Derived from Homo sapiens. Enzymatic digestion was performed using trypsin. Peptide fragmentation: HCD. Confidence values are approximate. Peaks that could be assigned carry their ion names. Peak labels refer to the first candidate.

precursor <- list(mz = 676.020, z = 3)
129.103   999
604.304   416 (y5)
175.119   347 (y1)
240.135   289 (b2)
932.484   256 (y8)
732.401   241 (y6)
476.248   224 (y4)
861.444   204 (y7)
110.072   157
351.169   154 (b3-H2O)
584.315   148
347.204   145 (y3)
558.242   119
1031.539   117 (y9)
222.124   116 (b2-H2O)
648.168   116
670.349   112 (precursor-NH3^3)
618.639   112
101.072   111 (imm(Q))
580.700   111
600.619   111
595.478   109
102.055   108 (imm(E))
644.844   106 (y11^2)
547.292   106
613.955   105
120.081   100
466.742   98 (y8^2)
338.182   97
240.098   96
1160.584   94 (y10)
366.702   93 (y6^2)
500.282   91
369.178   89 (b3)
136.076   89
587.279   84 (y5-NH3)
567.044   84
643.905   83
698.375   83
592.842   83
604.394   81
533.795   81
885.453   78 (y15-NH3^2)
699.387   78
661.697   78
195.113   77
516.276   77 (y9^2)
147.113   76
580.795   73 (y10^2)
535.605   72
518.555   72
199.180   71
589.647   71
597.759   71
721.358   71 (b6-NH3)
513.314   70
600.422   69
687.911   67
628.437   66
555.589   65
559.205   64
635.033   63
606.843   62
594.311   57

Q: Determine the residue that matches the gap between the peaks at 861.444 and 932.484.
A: Gap 71.040: alanine (A), residue mass 71.037.

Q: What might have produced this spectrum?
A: (-17.03)-QKEQQLKEVAEKQEATR - 0.90

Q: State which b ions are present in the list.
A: b2 and b3.

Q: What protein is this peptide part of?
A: Nuclear mitotic apparatus protein 1 (NUMA1, Q14980), residues 562 to 578.

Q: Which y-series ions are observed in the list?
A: y1, y3, y4, y5, y6, y7, y8, y9, y10 and y11.

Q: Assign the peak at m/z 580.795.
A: m/z 580.795 is assigned as y10^2, that is, the last 10 residues (EVAEKQEATR), charge 2+.